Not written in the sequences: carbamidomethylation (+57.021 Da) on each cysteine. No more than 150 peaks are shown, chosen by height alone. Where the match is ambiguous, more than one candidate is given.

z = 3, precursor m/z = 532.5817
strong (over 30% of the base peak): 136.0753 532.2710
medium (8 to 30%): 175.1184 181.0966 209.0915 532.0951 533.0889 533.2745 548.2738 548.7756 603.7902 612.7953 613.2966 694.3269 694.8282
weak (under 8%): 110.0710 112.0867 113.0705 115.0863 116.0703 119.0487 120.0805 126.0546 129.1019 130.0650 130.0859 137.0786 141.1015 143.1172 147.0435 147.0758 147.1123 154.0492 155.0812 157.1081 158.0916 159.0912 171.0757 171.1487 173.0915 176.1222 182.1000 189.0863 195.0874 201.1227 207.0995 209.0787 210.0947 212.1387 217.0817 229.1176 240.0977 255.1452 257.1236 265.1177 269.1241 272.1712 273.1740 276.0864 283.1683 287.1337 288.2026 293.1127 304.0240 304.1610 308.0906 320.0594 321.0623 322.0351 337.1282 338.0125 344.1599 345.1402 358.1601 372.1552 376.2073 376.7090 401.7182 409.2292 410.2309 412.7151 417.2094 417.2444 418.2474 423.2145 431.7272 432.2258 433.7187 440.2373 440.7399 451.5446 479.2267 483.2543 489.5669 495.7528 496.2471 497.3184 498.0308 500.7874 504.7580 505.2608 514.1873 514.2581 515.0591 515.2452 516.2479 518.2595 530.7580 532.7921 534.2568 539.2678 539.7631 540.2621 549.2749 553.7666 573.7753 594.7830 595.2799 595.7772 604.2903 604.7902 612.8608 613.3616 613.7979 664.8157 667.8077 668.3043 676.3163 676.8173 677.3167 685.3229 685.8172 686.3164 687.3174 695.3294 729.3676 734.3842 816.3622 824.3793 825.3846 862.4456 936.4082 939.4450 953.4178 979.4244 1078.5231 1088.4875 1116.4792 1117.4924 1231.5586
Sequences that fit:
1) (pyro)-QPYESEQWRHPR (0.99)
Modifications: cyclisation to pyroglutamate on the N-terminus | Elemental formula: C71H98N22O21 | Theoretical neutral mass: 1594.7277 Da | Precursor mass error: -2.8 ppm | Intensity explained: 50% | Precursor neutral mass: 1594.723 Da
Peaks accounted for: imm(Y) = 136.0753, y8++ = 548.2738, y10++ = 694.3269, y9++ = 612.7953, y8++ iso1 = 548.7756, y10++ iso1 = 694.8282, b2 = 209.0915, a2 = 181.0966, y9++ iso1 = 613.2966, y1 = 175.1184, y9-H2O++ = 603.7902, y9-H2O++ iso1 = 604.2903, y6++ = 440.2373, y2 = 272.1712, y7++ = 504.7580, y10++ iso2 = 695.3294, imm(H) = 110.0710, int(YE-CO) = 265.1177, int(YE) = 293.1127, y3 = 409.2292, y8-NH3++ = 539.7631, imm(Y) iso1 = 137.0786, y8++ iso2 = 549.2749, y9++ iso2 = 613.7979, y7++ iso1 = 505.2608, y10-NH3++ = 685.8172, y9-H2O++ iso2 = 604.7902, y5++ = 376.2073, y6++ iso1 = 440.7399, y10-H2O++ = 685.3229, y8-NH3++ iso1 = 540.2621, y10-NH3++ iso1 = 686.3164, a3 = 344.1599, y1-NH3 = 158.0916, y2-NH3 = 255.1452, int(ES-CO) = 189.0863, b2 iso1 = 210.0947, imm(R-NH3) = 112.0867, y7-NH3++ = 496.2471, y6-NH3++ = 431.7272, int(ES) = 217.0817, y5-NH3 = 734.3842, y8-H2O++ = 539.2678, a2 iso1 = 182.1000, y7-H2O++ = 495.7528, y6-NH3 = 862.4456, y3 iso1 = 410.2309, y1-H2O = 157.1081, y4++ = 283.1683, imm(W) = 159.0912, y1 iso1 = 176.1222, y6-NH3++ iso1 = 432.2258, y8-NH3 = 1078.5231, y5++ iso1 = 376.7090, y2 iso1 = 273.1740, int(SEQ) = 345.1402, b3 = 372.1552

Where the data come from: Conditions of this sample: organism: Brassica napus; material: rapeseed protein isolate; extract: alkaline extraction, acid precipitation, soluble at pH 7.2, ultrafiltration 3 kDa. The protease here was trypsin. Fragmentation was carried out by HCD, with Orbitrap Exploris 480 as the instrument.